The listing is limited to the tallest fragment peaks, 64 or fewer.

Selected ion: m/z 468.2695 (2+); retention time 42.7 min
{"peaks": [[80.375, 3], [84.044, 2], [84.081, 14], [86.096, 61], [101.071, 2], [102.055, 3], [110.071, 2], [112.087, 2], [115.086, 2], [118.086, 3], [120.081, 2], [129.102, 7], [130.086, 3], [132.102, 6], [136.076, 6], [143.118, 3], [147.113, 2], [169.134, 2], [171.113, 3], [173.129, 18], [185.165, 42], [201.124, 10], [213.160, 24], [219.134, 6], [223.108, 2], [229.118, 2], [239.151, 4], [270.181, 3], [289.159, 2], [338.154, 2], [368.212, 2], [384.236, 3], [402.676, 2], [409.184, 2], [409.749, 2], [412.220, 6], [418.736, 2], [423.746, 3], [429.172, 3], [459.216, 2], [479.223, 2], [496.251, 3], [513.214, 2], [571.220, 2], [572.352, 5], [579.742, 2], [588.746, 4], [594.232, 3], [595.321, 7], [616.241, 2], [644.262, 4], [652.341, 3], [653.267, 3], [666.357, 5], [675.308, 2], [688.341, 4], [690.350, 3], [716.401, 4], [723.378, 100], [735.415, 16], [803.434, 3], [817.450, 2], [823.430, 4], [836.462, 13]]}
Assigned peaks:
  496.25 y4
  595.32 y5 +V
  666.36 y6 +A
  723.38 y7 +G
  836.46 y8 +L
  418.74 y8++
  213.16 b2 +VL
  270.18 b3 +G
  423.75 b8++
  479.22 y4-NH3
  289.16 y5-H2O++
  185.17 a2
  143.12 int. LG-CO
  171.11 int. LG
  384.24 int. GAVR
  86.10 Imm-L/I
  112.09 Imm-R-NH3
  136.08 Imm-Y
Match: VLGAVRSYA (tentative); alternatively VLGARGYSL (tentative)
The evidence is split between these peptides.

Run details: The sample analysed here came from Homo sapiens. Sample conditions: run type: fraction series; strain: SK-N-MC expressing HLA-A*02:01; material: cells; health: Ewing sarcoma; treatment: interferon gamma; dose: 100 IU/mL; time: 24 h; extract: HLA class I peptides (bb7.2 immunoprecipitation); fraction: 5. Digestion protocol: none (no protease). For these measurements the instrument was Orbitrap Fusion and fragmentation was done by HCD.